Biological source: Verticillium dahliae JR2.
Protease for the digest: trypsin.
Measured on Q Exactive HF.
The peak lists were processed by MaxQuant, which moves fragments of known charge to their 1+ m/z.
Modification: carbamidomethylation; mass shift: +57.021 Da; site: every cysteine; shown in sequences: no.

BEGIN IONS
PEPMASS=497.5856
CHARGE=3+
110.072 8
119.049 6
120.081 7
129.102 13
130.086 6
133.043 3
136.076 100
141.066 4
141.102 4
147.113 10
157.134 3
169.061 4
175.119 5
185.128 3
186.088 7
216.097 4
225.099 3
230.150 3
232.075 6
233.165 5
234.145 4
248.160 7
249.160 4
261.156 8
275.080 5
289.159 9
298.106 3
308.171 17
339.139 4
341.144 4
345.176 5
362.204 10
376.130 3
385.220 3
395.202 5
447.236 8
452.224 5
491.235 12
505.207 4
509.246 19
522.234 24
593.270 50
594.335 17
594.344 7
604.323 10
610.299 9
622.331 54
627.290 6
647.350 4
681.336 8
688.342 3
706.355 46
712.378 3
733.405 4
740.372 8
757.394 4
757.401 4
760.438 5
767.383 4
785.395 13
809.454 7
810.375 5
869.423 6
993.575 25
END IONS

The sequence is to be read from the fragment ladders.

The neutral mass is 1489.735 Da for the 3+ precursor at m/z 497.5856.

From the C-terminus, the y series, with water plus one proton (19.018) as its origin:
y1 147.113: +128.095 = K
y2 248.160: +101.047 = T
y3 362.204: +114.044 = N
y4 522.234: +160.030 = C(+57.02)
y5 593.270: +71.036 = A
y6 706.355: +113.085 = L/I
y7 869.423: +163.068 = Y
Delta (MH+ - last y): 621.32 = a gap that this step does not resolve

The b ladder begins at 1.007 (a proton) and is read from the N-terminus:
b 308.171: +307.164 = a gap that this step does not resolve
b 395.202: +87.031 = S
b 509.246: +114.044 = N
b 622.331: +113.085 = L/I
b 785.395: +163.064 = Y

Result: [307.164 Da]SNLYLACNTK, incomplete where a mass is shown. Mass does not tell L from I, so L stands for either.

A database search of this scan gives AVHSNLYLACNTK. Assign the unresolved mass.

- AVH: calculated 307.164, observed 307.164
Calculated mass 1489.735 Da; observed 1489.735 Da.

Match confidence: 99%
Fragment matches:
110.072	Imm-H
129.102	y1-H2O
130.086	y1-NH3
133.043	Imm-C(cam)
136.076	Imm-Y
147.113	y1
157.134	internal LA-CO
185.128	internal LA
216.097	internal NT
225.099	internal HS
230.150	y2-H2O
232.075	internal AC
248.160	y2
275.080	internal CN
308.171	b3
339.139	internal HSN
345.176	y3-NH3
362.204	y3
376.130	internal CNT
395.202	b4
452.224	internal HSNL
491.235	b5-H2O
505.207	y4-NH3
509.246	b5
522.234	y4
593.270	y5
594.335	a6
604.323	b6-H2O
622.331	b6
688.342	y6-H2O
706.355	y6
757.401	a7
767.383	b7-H2O
785.395	b7
869.423	y7